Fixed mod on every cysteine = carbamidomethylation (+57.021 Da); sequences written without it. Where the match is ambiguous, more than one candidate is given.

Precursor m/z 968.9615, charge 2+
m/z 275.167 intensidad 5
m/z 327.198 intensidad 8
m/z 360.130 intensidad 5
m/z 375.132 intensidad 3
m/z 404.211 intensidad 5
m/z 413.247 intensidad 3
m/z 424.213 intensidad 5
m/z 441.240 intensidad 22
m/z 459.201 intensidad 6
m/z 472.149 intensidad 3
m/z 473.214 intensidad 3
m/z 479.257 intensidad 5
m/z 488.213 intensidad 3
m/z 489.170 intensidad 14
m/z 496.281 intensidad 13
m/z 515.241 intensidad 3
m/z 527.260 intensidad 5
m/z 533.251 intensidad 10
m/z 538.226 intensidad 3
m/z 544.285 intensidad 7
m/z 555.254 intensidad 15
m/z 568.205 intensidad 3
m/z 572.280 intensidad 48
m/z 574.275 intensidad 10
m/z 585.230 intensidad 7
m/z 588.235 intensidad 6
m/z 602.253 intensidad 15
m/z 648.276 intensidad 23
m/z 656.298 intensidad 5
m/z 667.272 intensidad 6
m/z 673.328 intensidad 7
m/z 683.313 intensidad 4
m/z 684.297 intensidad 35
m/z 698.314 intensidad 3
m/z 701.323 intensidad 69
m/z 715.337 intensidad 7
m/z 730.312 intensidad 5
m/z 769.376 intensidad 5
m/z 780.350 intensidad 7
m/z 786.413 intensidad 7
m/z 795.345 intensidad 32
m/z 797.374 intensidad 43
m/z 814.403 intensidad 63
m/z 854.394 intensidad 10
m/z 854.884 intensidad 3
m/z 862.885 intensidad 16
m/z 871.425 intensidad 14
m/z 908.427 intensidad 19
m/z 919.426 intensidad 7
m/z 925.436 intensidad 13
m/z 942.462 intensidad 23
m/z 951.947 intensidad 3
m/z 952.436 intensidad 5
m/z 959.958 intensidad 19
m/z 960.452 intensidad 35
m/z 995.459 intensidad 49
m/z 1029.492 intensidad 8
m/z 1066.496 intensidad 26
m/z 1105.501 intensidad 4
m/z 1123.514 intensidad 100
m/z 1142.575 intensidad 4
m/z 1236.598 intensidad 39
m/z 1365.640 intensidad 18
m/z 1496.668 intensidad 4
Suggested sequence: VLNNMEIGASLFDEEGAK
Certainty: secure
Modifications: none
Precursor error: -8.4 ppm
Matched intensity: 87%
Bonds covered: 15 of 17
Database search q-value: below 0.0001
Peak annotations: 275.167 [y3]; 404.211 [y4]; 533.251 [y5]; 648.276 [y6]; 795.345 [y7]; 908.427 [y8]; 995.459 [y9]; 1066.496 [y10]; 1123.514 [y11]; 1236.598 [y12]; 1365.640 [y13]; 1496.668 [y14]; 862.885 [y16(2+)]; 919.426 [y17(2+)]; 327.198 [b3]; 441.240 [b4]; 572.280 [b5]; 701.323 [b6]; 814.403 [b7]; 871.425 [b8]; 942.462 [b9]; 1029.492 [b10]; 1142.575 [b11]; 515.241 [y5-18]; 1105.501 [y11-18]; 424.213 [b4-17]; 555.254 [b5-17]; 683.313 [b6-18]; 684.297 [b6-17]; 797.374 [b7-17]; 854.394 [b8-17]; 925.436 [b9-17]; 413.247 [a4]; 544.285 [a5]; 673.328 [a6]; 786.413 [a7]; 959.958 [precursor-18(2+)]; 960.452 [precursor-17(2+)]; 360.130 [NNM internal]; 375.132 [NME internal]; 473.214 [LNNM internal]; 488.213 [NMEI internal]; 489.170 [NNME internal]

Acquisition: Sample details: organism: Macaca fascicularis; material: sperm. The proteins underwent trypsin digestion. Instrument of acquisition: timsTOF Pro.